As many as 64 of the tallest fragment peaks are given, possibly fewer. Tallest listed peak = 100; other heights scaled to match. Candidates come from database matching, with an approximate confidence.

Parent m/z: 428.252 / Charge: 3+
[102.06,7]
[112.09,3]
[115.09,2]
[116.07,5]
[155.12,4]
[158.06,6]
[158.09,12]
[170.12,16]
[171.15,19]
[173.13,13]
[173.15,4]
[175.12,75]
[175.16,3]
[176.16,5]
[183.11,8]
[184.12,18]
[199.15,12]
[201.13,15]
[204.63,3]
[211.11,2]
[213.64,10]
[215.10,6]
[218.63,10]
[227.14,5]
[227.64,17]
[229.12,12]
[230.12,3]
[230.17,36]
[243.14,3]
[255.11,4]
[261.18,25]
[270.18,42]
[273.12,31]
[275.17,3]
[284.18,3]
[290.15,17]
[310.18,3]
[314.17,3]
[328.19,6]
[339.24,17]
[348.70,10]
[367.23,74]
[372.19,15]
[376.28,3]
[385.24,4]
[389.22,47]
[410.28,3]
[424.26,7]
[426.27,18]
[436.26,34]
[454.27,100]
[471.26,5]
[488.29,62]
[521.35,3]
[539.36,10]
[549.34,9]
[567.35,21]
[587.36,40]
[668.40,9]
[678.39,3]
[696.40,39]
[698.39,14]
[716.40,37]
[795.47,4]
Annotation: 175.12 y(1), 290.15 y(2), 389.22 y(3), 488.29 y(4), 587.36 y(5), 716.40 y(6), 367.23 b(1), 184.12 b(1)++, 454.27 b(2), 227.64 b(2)++, 567.35 b(3), 284.18 b(3)++, 696.40 b(4), 348.70 b(4)++, 795.47 b(5), 158.09 y(1)-NH3, 273.12 y(2)-NH3, 372.19 y(3)-NH3, 471.26 y(4)-NH3, 698.39 y(6)-H2O, 436.26 b(2)-H2O, 218.63 b(2)-H2O++, 549.34 b(3)-H2O, 275.17 b(3)-H2O++, 678.39 b(4)-H2O, 339.24 a(1), 426.27 a(2), 539.36 a(3), 668.40 a(4), 171.15 internal VV-CO, 173.13 internal SI-CO, 183.11 internal SI-H2O, 199.15 internal VV, 201.13 internal SI, 211.11 internal EV-H2O, 215.10 internal VD, 229.12 internal EV, 243.14 internal IE, 310.18 internal EVV-H2O, 314.17 internal VVD, 328.19 internal EVV, 102.06 E immonium, 112.09 R-NH3 immonium, 230.17 intact tag
Shortlist: {"[+229.1629]-HSIEVVVDR": 0.99}
Modified residues: a TMT 6/10/11-plex tag on the N-terminus | Monoisotopic mass: 1281.7244 Da | Source protein: UvrABC system protein A (uvrA, B8FYX7) | Location: 200-208 | Taxon: Desulfitobacterium hafniense

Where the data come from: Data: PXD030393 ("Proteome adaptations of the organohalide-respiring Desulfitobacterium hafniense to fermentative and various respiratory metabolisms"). Taxonomy: Desulfitobacterium hafniense DCB-2. Recorded for this sample: strain: DCB-2; material: cells; extract: OFF-Gel peptide fraction; fraction: 05. Enzymatic digestion was performed using trypsin. The spectra come from Orbitrap Fusion Lumos, and fragmentation was by HCD.